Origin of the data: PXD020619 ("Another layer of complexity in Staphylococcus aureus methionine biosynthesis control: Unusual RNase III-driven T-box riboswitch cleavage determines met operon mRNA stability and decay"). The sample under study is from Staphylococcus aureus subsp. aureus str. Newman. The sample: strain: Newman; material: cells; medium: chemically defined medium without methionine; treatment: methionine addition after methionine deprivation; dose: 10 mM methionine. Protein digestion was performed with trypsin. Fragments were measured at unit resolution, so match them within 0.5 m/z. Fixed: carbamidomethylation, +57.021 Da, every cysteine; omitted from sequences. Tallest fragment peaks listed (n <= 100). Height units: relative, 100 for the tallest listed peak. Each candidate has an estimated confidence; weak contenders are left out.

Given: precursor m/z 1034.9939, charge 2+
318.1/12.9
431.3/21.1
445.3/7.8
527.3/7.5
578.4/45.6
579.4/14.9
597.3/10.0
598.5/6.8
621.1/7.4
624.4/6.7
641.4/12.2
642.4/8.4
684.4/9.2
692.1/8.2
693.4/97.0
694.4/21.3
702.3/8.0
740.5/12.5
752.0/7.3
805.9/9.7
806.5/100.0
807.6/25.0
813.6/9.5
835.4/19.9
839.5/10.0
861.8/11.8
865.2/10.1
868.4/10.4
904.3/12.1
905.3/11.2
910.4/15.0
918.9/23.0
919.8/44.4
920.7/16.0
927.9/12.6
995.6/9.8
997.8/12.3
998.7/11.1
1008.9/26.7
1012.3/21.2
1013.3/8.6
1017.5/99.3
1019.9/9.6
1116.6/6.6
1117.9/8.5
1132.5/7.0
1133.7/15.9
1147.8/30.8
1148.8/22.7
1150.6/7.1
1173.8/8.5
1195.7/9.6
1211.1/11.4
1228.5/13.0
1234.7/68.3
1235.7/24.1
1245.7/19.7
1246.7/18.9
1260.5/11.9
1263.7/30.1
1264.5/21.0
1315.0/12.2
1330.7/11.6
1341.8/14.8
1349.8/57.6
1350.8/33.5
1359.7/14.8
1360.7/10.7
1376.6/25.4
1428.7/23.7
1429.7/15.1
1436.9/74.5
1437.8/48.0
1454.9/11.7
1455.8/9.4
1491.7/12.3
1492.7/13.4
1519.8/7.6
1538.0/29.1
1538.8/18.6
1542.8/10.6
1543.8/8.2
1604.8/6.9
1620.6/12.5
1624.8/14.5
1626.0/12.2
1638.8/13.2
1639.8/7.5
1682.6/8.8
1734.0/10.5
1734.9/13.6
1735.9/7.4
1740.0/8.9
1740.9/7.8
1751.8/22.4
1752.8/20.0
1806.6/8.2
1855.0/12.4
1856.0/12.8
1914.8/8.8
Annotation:
y(2) +YK(+8)	318.1
y(3) +I	431.3
y(4) +F	578.4
y(5) +D	693.4
y(6) +I	806.5
y(7) +I	919.8
y(9) +NN	1147.8
y(10) +S	1234.7
y(11) +D	1349.8
y(12) +S	1436.9
y(13) +T	1538.0
y(14) +S	1624.8
y(15) +D	1740.0
y(16) +D	1855.0
y(16)++	927.9
b(4)	445.3
b(8)	835.4
b(11) +SNN	1150.6
b(12) +I	1263.7
b(13) +I	1376.6
b(14) +D	1491.7
b(15) +F	1638.8
b(16) +I	1751.8
b(17) +Y	1914.8
y(13)-H2O	1519.8
b(7)-H2O	702.3
b(9)-H2O	904.3
b(11)-H2O	1132.5
b(12)-H2O	1245.7
b(13)-NH3	1359.7
b(16)-NH3	1734.9
y(4) isotope	579.4
y(5) isotope	694.4
y(6) isotope	807.6
y(7) isotope	920.7
y(9) isotope	1148.8
y(10) isotope	1235.7
b(12)-H2O isotope	1246.7
b(12) isotope	1264.5
y(11) isotope	1350.8
b(13)-NH3 isotope	1360.7
y(12) isotope	1437.8
b(14) isotope	1492.7
y(13) isotope	1538.8
b(15) isotope	1639.8
b(16)-NH3 isotope	1735.9
y(15) isotope	1740.9
b(16) isotope	1752.8
y(16) isotope	1856.0
Proposed peptide: TIDDSTSDSNNIIDFIYK(+8)
Confidence in the match: 99%
Alternative assignments: none in contention
Modifications: a heavy SILAC label on K18
Precursor error: +0.2 ppm
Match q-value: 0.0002
From protein: N-acetylmuramoyl-L-alanine amidase domain protein (NWMN_2543, A0A0H3KJ61)
Measured neutral mass: 2067.973 Da
Stretches of unproven order: T1-I2